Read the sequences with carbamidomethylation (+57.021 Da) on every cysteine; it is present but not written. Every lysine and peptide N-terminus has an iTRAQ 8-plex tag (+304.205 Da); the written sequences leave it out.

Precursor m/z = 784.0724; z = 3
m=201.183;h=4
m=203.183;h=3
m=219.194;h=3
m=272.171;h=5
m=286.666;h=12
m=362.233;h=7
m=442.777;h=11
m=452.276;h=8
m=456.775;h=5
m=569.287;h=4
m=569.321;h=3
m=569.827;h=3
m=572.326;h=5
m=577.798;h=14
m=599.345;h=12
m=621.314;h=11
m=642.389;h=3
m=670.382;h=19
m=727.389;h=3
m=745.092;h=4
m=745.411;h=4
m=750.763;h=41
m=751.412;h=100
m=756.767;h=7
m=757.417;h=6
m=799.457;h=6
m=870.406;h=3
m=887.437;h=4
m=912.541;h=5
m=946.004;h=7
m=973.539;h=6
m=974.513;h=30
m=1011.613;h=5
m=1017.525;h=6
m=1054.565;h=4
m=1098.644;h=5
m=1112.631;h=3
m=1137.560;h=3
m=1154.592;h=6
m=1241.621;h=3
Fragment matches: none made
Best hit: no reliable match

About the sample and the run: The sample material stems from Phaeodactylum tricornutum. The peptides were measured on LTQ Orbitrap Velos.